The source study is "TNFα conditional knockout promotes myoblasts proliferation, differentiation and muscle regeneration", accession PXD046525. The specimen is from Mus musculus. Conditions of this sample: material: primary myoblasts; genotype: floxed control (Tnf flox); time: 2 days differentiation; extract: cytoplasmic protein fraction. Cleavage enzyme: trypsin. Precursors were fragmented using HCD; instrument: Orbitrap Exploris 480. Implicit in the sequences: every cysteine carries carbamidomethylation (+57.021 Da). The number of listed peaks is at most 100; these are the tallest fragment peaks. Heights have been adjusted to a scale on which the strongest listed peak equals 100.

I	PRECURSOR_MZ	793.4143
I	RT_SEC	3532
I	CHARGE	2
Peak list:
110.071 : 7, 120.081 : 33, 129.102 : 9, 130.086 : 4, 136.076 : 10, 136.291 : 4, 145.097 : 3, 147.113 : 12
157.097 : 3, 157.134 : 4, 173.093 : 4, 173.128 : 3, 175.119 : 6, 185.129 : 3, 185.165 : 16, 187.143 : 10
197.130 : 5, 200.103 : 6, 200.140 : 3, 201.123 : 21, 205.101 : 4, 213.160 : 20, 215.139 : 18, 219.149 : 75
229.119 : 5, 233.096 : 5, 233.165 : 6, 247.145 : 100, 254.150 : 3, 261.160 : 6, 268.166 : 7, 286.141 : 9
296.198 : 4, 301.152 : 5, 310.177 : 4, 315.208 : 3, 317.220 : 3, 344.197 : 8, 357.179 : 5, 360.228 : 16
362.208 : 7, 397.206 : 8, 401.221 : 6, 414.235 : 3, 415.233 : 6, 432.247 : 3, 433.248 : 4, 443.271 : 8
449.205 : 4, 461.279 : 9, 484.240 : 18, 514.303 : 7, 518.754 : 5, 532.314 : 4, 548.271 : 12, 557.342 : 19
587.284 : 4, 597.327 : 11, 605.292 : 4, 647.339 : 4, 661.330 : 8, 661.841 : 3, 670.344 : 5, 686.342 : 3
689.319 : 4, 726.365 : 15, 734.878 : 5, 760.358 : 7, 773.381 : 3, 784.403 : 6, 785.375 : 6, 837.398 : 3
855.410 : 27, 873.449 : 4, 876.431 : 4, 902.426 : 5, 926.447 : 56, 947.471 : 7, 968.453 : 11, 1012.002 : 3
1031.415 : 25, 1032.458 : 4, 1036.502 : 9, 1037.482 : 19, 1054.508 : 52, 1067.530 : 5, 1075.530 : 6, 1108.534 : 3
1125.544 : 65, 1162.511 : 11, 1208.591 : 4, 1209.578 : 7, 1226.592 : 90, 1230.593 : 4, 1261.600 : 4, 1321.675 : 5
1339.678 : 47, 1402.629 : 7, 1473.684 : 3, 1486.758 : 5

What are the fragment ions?
y1 +K at 147.113; y2 +Y at 310.177; y3 +S at 397.206; y4 +S at 484.240; y5 +L at 597.327; y6 +E at 726.365; y7 +E at 855.410; y8 +A at 926.447; y9 +Q at 1054.508; y10 +A at 1125.544; y11 +T at 1226.592; y12 +L at 1339.678; y12(2+) at 670.344; y13 +F at 1486.758; b2 +VF at 247.145; b3 +L at 360.228; b4 +T at 461.279; b5 +A at 532.314; y1-18 at 129.102; y1-17 at 130.086; y7-18 at 837.398; y9-18 at 1036.502; y9-17 at 1037.482; y9-18(2+) at 518.754; y11-18 at 1208.591; y11-17 at 1209.578; y11-17(2+) at 605.292; y12-18 at 1321.675; y12-18(2+) at 661.330; y13-18(2+) at 734.878; b4-18 at 443.271; b5-18 at 514.303; a2 at 219.149; precursor-18(2+) at 784.403; internal TA-28 at 145.097; internal TA at 173.093; internal LS-28 at 173.128; internal LT-28 at 187.143; internal LT-18 at 197.130; internal AQ at 200.103; internal LS at 201.123; internal LT at 215.139; internal FL-28 at 233.165; internal FL at 261.160; internal TAQ at 301.152; internal FLT-18 at 344.197; internal FLT at 362.208; internal LTAQ at 414.235; internal FLTA at 433.248; immonium F at 120.081; immonium Y at 136.076

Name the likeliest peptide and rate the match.
1. VFLTAQAEELSSYK, probability 99%

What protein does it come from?
Sorting nexin-7 (Snx7, Q9CY18), residues 142 to 155.